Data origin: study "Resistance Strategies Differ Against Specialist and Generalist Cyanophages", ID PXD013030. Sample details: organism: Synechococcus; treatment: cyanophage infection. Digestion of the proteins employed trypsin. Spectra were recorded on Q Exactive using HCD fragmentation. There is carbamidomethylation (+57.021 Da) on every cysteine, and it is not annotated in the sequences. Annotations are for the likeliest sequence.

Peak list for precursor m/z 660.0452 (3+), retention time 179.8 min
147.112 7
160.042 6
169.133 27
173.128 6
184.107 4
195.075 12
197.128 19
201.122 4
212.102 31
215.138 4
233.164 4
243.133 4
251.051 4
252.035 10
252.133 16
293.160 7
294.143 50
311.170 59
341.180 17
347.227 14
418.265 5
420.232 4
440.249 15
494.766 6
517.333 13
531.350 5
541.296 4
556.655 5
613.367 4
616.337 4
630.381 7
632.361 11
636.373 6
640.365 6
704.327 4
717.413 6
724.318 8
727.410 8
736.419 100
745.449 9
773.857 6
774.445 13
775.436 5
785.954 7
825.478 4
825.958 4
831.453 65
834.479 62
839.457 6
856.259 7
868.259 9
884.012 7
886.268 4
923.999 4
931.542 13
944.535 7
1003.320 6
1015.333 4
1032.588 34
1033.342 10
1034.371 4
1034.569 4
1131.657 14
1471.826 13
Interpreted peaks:
147.112: y1 +K
347.227: y3 +TV
517.333: y5 +GL
632.361: y6 +D
745.449: y7 +L
931.542: y9 +VS
1032.588: y10 +T
1131.657: y11 +V
630.381: y12 2+ +K
1471.826: y14 +PD
736.419: y14 2+
785.954: y15 2+ +V
834.479: y16 2+ +P
556.655: y16 3+
884.012: y17 2+ +V
212.102: b2 +NP
311.170: b3 +V
727.410: y14-H2O 2+
825.478: y16-H2O 2+
825.958: y16-NH3 2+
195.075: b2-NH3
293.160: b3-H2O
294.143: b3-NH3
184.107: a2
169.133: internal-PV-CO
173.128: internal-VT-CO
197.128: internal-PV
201.122: internal-VT
215.138: internal-LT
341.180: internal-PDK
440.249: internal-VPDK
541.296: internal-PDKVT
636.373: internal-PVPDKV
640.365: internal-PDKVTV
Potential peptides:
- NPVPVPDKVTVSLDGLTVK, probability 0.99
PTMs: none | Calculated mass: 1977.1146 Da | Precursor error: -0.4 ppm | Explained intensity: 71% | Bonds covered: 13 of 18 | Order taken from the database: N1-P2, P6-D7, V11-S12, G15-L16, T17-V18